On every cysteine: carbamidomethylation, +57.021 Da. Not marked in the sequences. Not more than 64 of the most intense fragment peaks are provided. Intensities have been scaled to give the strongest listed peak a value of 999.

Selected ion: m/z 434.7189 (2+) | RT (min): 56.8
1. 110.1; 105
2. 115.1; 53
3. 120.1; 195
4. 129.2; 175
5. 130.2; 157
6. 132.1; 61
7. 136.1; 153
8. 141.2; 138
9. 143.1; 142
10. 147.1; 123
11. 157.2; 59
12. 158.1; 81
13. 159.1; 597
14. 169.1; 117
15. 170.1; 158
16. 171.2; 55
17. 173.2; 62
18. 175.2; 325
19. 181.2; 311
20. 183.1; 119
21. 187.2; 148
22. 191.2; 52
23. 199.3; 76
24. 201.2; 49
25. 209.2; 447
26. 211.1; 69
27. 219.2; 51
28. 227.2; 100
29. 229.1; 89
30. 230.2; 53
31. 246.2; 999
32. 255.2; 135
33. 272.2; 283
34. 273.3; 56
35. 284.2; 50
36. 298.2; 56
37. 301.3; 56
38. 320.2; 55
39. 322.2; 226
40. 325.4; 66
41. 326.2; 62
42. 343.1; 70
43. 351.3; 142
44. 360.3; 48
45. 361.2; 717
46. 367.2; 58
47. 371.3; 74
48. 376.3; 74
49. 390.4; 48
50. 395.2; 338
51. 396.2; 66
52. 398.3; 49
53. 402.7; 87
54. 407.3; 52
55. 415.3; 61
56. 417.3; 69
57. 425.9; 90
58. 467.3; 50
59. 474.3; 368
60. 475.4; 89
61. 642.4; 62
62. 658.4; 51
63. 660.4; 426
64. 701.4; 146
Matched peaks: 246.2 (y2), 361.2 (y3), 159.1 (Imm-W), 209.2 (b2), 660.4 (y5), 474.3 (y4), 395.2 (b3), 175.2 (y1), 181.2 (a2), 425.9 (precursor-H2O(2+)), 229.1 (y2-NH3), 475.4 (y4 isotope), 158.1 (y1-NH3), 343.1 (y3-H2O), 396.2 (b3 isotope), 642.4 (y5-H2O), 157.2 (y1-H2O), 367.2 (a3), 191.2 (b2-H2O)
ID: (pyro)-QPWIDAR (0.99)
Mods: cyclisation to pyroglutamate on the N-terminus
Molecular formula: C40H57N11O11
Error: -0.8 ppm
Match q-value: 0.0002
Observed mass: 867.423 Da
Order taken from the database: Q1-P2

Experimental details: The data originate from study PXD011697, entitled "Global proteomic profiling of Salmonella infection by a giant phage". In terms of species, the sample is from Salmonella phage SPN3US. Protease for the digest: trypsin. Mass spectrometer: Orbitrap Fusion Lumos. Fragments were measured at unit resolution, so match them within 0.5 m/z.